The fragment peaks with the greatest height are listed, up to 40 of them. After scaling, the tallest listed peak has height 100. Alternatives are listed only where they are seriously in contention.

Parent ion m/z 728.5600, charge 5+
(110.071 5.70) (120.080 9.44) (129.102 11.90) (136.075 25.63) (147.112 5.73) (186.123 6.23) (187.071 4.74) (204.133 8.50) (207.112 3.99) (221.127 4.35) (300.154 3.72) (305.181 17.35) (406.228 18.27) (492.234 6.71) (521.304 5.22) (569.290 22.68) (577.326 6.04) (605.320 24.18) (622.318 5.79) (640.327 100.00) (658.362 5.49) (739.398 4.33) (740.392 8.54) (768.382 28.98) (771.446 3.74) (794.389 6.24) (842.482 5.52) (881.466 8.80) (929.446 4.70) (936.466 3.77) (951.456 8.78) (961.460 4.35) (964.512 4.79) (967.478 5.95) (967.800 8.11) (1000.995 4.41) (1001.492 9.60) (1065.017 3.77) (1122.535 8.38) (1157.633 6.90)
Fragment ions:
y1 +K: 147.112
y2 +G: 204.133
y3 +T: 305.181
y4 +T: 406.228
y5 +Y: 569.290
y6 +A: 640.327
y7 +V: 739.398
y9 +NN: 967.478
y17+++: 622.318
b4: 492.234
b5 +L: 605.320
b6 +Y: 768.382
b7 +L: 881.466
b13++: 794.389
b15++ +WQ: 951.456
b16++ +V: 1000.995
b17++ +Q: 1065.017
b18++ +D: 1122.535
y1-H2O: 129.102
y2-H2O: 186.123
a5: 577.326
a6: 740.392
DA internal: 187.071
IDA internal: 300.154
Imm-H: 110.071
Imm-F: 120.080
Imm-Y: 136.075
b16++ iso1: 1001.492
Peptide: RMGFLYLTFYGHTWQVQDKIDANNVAYTTGK picked at isotope +1, probability 90%
Backbone bonds with an ion: 18 of 30
Neutral mass: 3637.764 Da (M+1 peak)

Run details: Sample organism: Homo sapiens. Digestion: trypsin. Note that fragmentation was by HCD.